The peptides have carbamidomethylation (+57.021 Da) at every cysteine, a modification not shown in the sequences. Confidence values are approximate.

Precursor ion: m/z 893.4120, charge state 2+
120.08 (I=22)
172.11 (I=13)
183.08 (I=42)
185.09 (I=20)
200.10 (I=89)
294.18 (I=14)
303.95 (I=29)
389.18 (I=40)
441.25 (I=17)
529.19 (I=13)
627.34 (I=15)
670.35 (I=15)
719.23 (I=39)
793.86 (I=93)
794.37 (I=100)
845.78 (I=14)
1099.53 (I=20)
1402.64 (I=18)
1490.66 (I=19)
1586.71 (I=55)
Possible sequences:
- AQPSSSEDELDSVFFK (prob. 90%)
Theoretical neutral mass: 1784.8105 Da; Precursor error: -0.6 ppm; Matched intensity: 75%; Cleavages seen: 6 of 15; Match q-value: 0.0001; Observed mass: 1784.809 Da; Residues the ladder does not order: A1-Q2, P3-S4, S5-E7, D8-D11, S12-V13, F15-K16
Peaks accounted for:
* 294.18 = y2
* 441.25 = y3
* 627.34 = y5
* 1099.53 = y9
* 1402.64 = y12
* 1586.71 = y14
* 793.86 = y14++
* 200.10 = b2
* 183.08 = b2-NH3
* 172.11 = a2
* 185.09 = internal-PS
* 120.08 = Imm-F
* 794.37 = y14++ M+1

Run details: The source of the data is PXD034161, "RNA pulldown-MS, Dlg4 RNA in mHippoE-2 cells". Taxonomy: Mus musculus. Recorded for this sample: strain: mHippoE-2; material: hippocampal cell line lysate; extract: RNA pulldown, streptavidin-agarose, biotin elution. The protease used was trypsin. Which instrument? Q Exactive HF.